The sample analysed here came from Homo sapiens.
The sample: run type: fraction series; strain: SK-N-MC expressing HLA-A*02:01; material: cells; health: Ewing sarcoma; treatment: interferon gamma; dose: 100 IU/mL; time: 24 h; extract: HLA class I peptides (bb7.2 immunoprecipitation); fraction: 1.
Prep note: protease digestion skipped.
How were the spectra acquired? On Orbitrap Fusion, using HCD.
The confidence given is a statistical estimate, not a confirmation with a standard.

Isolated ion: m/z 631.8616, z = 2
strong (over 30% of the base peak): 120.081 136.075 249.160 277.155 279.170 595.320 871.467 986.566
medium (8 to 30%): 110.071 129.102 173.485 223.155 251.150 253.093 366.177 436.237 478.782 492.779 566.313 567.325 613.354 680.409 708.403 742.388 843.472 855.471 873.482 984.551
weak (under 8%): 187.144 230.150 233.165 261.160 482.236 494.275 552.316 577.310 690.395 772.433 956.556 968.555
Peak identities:
279.17	y2 +FL
772.43	y6
873.48	y7 +T
986.57	y8 +L
277.16	b2 +YL
871.47	b7
436.24	b7++
984.55	b8 +I
492.78	b8++
566.31	b9++ +F
261.16	y2-H2O
855.47	y7-H2O
968.56	y8-H2O
249.16	a2
843.47	a7
956.56	a8
223.16	internal-HI-CO
230.15	internal-TK
251.15	internal-HI
253.09	internal-DH
366.18	internal-DHI
482.24	internal-TKDH
494.28	internal-KDHI
110.07	immonium H
120.08	immonium F
136.08	immonium Y
ID: YLLTKDHIFL [99%]
Precursor mass error: +1.3 ppm | Species: Homo sapiens | Measured neutral mass: 1261.709 Da | Residues whose order the peaks leave open: Y1-L2, K5-H7